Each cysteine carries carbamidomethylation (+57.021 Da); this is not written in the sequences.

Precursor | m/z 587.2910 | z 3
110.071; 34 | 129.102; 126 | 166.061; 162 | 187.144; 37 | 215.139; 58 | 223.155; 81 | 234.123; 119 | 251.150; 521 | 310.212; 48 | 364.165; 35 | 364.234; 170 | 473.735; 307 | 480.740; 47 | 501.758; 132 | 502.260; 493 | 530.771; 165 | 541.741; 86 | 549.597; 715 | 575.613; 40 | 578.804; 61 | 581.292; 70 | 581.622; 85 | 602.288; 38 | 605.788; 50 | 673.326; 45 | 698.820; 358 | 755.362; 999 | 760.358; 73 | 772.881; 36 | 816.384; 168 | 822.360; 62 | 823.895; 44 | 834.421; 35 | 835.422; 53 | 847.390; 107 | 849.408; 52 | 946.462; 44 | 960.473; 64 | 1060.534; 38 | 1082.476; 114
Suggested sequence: IHLGEKPYGCIQCGK (prob. 99%)
Modified residues: only the fixed ones; Formula: C76H122N22O22S2; Precursor mass error: -1.9 ppm; Bond coverage: 7 of 14; Residues whose order the peaks leave open: G4-E5, P7-Y8, G9-Q12, C13-K15
Explained peaks: 110.071 is immonium H | 129.102 is y1-H2O | 223.155 is a2 | 251.150 is b2 | 364.165 is y3 | 364.234 is b3 | 541.741 is y9 2+ | 549.597 is y14 3+ | 581.292 is precursor-H2O 3+ | 581.622 is precursor-H2O 3+ M+1 | 605.788 is y10 2+ | 698.820 is y12 2+ | 755.362 is y13 2+ | 822.360 is y7 | 823.895 is y14 2+ | 1082.476 is y9

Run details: These are HCD spectra. Sample: chemically synthesised peptides.